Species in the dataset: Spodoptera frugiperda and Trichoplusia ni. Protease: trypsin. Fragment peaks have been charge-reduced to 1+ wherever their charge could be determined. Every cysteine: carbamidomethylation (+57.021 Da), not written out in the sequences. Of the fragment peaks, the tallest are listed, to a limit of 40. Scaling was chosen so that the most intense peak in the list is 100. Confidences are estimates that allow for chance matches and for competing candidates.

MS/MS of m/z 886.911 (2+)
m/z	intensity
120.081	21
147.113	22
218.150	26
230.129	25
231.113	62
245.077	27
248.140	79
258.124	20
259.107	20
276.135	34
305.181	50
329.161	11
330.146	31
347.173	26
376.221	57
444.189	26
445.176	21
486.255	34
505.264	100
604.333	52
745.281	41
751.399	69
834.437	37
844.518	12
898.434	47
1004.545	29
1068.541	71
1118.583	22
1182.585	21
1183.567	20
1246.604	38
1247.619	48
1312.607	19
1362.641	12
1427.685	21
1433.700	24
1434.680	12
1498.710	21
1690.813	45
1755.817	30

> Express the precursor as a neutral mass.
(m/z − 1.00728) × 2 = 1771.807 Da.

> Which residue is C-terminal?
Lysine [K].

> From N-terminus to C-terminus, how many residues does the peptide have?
Length: 16 residues.

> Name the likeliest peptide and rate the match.
QFADENGLM(+15.99)FVEASAK
ID confidence: 0.99

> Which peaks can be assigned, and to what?
147.113 is y1, 218.150 is y2, 305.181 is y3, 376.221 is y4, 505.264 is y5, 604.333 is y6, 751.399 is y7, 898.434 is y8, 1068.541 is y10, 1182.585 is y11, 276.135 is b2, 347.173 is b3, 834.437 is y8-CH4SO, 1004.545 is y10-CH4SO, 1118.583 is y11-CH4SO, 1433.700 is y14-CH4SO, 258.124 is b2-H2O, 259.107 is b2-NH3, 329.161 is b3-H2O, 330.146 is b3-NH3, 444.189 is b4-H2O, 445.176 is b4-NH3, 745.281 is b7-NH3, 248.140 is a2, 245.077 is int DE, 120.081 is Imm-F

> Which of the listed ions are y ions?
y1, y2, y3, y4, y5, y6, y7, y8, y10 and y11.

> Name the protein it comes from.
Ras-related protein Rab-14 (LOC118273678, A0A2H1WYQ7, Spodoptera frugiperda), residues 141 to 156; number of other genes with the same peptide: 1.